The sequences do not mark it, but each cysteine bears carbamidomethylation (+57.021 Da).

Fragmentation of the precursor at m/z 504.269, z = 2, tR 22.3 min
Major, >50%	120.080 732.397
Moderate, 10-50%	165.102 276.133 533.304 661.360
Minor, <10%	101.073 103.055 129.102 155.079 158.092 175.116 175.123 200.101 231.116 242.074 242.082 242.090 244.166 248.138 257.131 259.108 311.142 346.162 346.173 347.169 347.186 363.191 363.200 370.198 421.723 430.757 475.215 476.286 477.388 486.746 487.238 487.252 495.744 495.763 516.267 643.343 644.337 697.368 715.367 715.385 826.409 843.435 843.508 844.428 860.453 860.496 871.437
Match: FQAQGLSTR (confidence 99%)
Mods: none
Chemical formula: C43H70N14O14
Calculated mass: 1006.5196 Da
Share of listed intensity explained: 78%
Bonds covered: 7 of 8
From protein: Peroxidase 4 (GSVIVT00023967001, A7NY33)
Protein's organism: Vitis vinifera
Precursor neutral mass: 1006.523 Da
Peak identities:
732.40 y7
120.08 F immonium
276.13 b2
533.30 y5
661.36 y6
843.44 y8-NH3
363.20 y3
259.11 b2-NH3
347.17 b3
860.45 y8
248.14 a2
476.29 y4
421.72 y8-H2O++
844.43 y8-NH3 isotope
644.34 y6-NH3
495.76 prec-NH3++
175.12 y1
643.34 y6-H2O
101.07 Q immonium
346.17 y3-NH3
516.27 y5-NH3
158.09 y1-NH3
200.10 int QA

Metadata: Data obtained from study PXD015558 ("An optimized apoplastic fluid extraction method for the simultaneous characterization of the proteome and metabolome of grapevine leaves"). The sample derives from Vitis vinifera. Experimental condition: material: leaf apoplastic fluid; extract: apoplastic proteins, methanol/ammonium acetate precipitated, in-gel trypsin digest. The peptides result from digestion with trypsin. Measured on TripleTOF 6600.